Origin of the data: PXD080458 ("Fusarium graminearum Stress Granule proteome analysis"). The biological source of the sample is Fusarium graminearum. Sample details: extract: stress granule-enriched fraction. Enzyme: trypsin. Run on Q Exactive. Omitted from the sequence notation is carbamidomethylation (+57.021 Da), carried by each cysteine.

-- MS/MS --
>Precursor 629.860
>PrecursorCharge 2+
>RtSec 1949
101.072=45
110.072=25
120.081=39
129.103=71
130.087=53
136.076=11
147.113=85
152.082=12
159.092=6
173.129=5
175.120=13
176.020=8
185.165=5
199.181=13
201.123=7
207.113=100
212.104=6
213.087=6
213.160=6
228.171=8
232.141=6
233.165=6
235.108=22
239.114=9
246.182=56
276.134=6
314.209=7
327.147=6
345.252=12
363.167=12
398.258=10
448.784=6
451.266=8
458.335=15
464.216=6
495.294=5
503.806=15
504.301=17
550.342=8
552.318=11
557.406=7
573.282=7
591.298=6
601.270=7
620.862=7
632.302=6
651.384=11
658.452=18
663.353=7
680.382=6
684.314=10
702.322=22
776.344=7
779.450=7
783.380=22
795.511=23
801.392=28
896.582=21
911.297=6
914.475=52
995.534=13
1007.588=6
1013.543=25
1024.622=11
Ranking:
  SFQTHTVLVVK (very strong, 99%)
Formula: C58H95N15O16
Intensity explained: 82%
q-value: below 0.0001
Measured neutral mass: 1257.705 Da
Annotation:
- y1 +K, 147.113
- y2 +V, 246.182
- y3 +V, 345.252
- y4 +L, 458.335
- y5 +V, 557.406
- y6 +T, 658.452
- y7 +H, 795.511
- y7 2+, 398.258
- y8 2+ +T, 448.784
- y9 +Q, 1024.622
- b2 +SF, 235.108
- b3 +Q, 363.167
- b4 +T, 464.216
- b5 +H, 601.270
- b6 +T, 702.322
- b7 +V, 801.392
- b8 +L, 914.475
- b9 +V, 1013.543
- y1-H2O, 129.103
- y1-NH3, 130.087
- y2-H2O, 228.171
- y9-NH3, 1007.588
- y9-H2O 2+, 503.806
- y9-NH3 2+, 504.301
- b6-H2O, 684.314
- b7-H2O, 783.380
- b9-H2O, 995.534
- a2, 207.113
- a5, 573.282
- parent-H2O 2+, 620.862
- internal TV-CO, 173.129
- internal VL-CO, 185.165
- internal TV, 201.123
- internal VL, 213.160
- internal TH, 239.114
- internal FQ, 276.134
- internal TVL, 314.209
- internal HTVL, 451.266
- Imm-Q, 101.072
- Imm-H, 110.072
- Imm-F, 120.081